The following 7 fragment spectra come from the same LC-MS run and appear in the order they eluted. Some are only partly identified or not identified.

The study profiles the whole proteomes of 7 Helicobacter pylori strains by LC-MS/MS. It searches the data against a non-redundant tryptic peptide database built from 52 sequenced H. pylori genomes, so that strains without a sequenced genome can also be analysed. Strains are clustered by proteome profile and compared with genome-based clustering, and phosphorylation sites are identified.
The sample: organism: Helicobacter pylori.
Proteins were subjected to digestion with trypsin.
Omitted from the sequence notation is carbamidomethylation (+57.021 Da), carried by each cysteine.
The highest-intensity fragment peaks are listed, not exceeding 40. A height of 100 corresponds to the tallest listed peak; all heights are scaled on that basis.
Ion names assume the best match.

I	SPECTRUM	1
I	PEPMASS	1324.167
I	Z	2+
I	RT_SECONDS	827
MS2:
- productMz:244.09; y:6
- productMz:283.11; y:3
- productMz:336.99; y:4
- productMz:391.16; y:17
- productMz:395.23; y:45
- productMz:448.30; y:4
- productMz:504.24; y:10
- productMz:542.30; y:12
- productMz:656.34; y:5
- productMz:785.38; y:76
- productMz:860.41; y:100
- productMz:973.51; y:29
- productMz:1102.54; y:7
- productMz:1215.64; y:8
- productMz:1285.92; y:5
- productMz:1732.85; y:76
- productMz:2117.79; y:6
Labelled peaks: y8 at 860.41, y9 at 973.51, y10 at 1102.54, y11 at 1215.64, y16 at 1732.85, b4-NH3 at 395.23, b5-NH3 at 542.30, b6-NH3 at 656.34, b7-NH3 at 785.38, internal FNE at 391.16
Possible peptides:
* LNAIFNEIPADYAIELPSTNAENK (0.60)
* something else (0.40)

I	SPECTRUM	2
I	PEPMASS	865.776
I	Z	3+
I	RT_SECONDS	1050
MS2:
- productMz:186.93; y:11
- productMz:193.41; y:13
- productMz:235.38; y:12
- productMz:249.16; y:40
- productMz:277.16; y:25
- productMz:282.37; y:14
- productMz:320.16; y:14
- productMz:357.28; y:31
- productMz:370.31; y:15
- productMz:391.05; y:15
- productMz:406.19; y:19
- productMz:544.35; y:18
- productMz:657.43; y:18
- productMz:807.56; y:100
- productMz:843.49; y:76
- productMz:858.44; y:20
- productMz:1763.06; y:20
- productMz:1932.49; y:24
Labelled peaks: y5 at 544.35, y6 at 657.43, y8 at 843.49, b2 at 277.16, a2 at 249.16
Possible peptides:
* YLYEILQNLENNNMADLGINIK (0.60)
* something else (0.40)

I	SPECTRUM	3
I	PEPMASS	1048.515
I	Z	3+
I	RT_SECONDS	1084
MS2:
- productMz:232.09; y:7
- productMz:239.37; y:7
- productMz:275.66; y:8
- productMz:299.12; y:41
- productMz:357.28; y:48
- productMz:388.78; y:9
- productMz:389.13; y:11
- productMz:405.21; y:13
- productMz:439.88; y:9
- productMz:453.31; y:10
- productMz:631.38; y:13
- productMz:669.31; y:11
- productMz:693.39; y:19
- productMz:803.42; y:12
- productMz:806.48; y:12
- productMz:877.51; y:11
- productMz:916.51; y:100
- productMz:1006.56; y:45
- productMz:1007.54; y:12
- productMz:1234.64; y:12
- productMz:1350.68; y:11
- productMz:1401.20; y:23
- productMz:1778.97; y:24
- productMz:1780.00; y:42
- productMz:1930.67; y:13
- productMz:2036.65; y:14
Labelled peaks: y7 at 693.39, y8 at 806.48, y9 at 877.51, y10 at 1006.56, b13^2 at 669.31, y4-NH3 at 405.21
Possible peptides:
* VSSATFITGDDDKDLASADDIEALIASFGAK (0.60)
* something else (0.40)

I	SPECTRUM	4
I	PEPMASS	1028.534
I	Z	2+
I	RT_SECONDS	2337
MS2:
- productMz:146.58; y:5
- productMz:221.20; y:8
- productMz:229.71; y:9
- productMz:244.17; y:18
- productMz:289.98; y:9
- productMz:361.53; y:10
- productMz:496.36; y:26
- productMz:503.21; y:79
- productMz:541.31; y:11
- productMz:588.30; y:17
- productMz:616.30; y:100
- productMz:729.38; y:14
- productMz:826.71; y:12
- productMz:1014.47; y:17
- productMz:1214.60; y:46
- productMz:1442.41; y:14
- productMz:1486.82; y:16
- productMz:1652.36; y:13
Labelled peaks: y2 at 244.17, y11 at 1214.60, b4 at 503.21, b5 at 616.30, b6 at 729.38, a5 at 588.30
Possible peptides:
* [-17.0265]-QLYDLLLSIQQGEQEAPK (0.90)
Formula: C92H146N22O31; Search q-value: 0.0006

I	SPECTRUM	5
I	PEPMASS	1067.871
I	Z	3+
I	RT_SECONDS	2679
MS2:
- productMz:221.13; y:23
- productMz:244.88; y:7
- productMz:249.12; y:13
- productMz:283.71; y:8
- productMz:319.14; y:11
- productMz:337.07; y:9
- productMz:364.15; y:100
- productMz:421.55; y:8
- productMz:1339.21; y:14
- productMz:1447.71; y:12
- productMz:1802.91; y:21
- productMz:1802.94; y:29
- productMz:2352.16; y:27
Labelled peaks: y16 at 1802.94, b2 at 249.12, b3 at 364.15, b21 at 2352.16, a2 at 221.13
Possible peptides:
* TFDYPILSADLYPFAAHNMAIVVNDYLK (0.60)
* something else (0.40)

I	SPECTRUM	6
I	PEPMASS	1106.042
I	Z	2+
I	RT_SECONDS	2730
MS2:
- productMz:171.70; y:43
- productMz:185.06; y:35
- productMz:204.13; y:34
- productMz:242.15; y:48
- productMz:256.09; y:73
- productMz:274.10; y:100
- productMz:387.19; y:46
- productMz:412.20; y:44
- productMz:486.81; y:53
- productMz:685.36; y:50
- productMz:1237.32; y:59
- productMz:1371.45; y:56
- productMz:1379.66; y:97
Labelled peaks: y13 at 1379.66, b3 at 274.10, b4 at 387.19, b7 at 685.36, b2-H2O at 185.06, b3-H2O at 256.09
Possible peptides:
* DSALIGQFGVGFYSAFM[+15.9949]VASK (0.60)
* something else (0.40)

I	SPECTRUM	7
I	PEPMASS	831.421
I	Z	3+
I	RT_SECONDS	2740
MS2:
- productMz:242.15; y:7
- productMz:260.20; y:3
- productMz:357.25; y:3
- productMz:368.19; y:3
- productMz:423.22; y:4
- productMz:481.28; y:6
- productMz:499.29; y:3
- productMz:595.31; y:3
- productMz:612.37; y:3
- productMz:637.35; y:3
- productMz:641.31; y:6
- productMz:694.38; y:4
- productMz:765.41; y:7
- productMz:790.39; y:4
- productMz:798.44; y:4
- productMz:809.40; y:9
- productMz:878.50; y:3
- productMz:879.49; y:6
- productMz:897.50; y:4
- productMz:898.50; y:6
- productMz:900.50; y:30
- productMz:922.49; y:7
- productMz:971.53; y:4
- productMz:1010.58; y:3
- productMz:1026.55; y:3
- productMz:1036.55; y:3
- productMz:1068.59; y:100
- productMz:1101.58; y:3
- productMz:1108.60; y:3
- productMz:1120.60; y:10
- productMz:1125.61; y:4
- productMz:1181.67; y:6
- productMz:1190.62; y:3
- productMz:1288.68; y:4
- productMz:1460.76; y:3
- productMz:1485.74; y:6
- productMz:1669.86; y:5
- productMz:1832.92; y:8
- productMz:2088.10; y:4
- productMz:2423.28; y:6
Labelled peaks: y2 at 260.20, y3 at 357.25, y12 at 1485.74, y14 at 1669.86, y15 at 1832.92
Possible peptides:
* FGLDNLYALCEEAFHILEPLK (0.90)
Formula: C116H174N26O33S; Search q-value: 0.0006